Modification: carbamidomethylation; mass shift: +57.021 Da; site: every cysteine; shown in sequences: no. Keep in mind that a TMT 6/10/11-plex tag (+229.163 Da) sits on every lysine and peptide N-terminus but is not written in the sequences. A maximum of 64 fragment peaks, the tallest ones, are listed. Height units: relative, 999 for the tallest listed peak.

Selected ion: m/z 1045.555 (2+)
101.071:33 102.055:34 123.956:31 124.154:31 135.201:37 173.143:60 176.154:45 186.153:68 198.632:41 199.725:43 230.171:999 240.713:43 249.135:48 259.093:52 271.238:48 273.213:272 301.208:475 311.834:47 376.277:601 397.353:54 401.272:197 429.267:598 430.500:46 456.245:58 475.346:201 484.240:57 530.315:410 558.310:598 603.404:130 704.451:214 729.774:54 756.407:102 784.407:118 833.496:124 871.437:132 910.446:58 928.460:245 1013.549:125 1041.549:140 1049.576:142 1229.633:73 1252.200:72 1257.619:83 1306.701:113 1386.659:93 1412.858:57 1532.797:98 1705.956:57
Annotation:
230.17 → tag ion
376.28 → y1
429.27 → b2
558.31 → b3
301.21 → b1
530.32 → a3
273.21 → a1
928.46 → b7
704.45 → y4
475.35 → y2
401.27 → a2
1049.58 → y7
1041.55 → b8
871.44 → b6
603.40 → y3
1013.55 → a8
833.50 → y5
784.41 → b5
1306.70 → y10
756.41 → a5
1532.80 → y12
1386.66 → b11
1257.62 → b10
910.45 → b7-H2O
484.24 → internal PESGL
259.09 → internal EE
102.06 → E immonium
101.07 → Q immonium
Hits:
#1 AQEPESGLSEETQVK (prob. 0.99)
Chemical formula: C83[13C]8H150N20[15N]2O33
Monoisotopic mass: 2089.0945 Da
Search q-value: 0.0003
Taxon: Homo sapiens
Observed mass: 2089.095 Da
Residues whose order the peaks leave open: P4-E5, S9-E10

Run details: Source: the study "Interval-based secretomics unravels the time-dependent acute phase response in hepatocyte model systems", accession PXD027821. Source species: Homo sapiens. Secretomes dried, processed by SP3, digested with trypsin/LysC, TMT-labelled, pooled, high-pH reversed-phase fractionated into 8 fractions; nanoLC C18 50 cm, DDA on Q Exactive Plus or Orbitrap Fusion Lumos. Sample details: material: secretome (cell culture supernatant). The proteins had been digested by trypsin.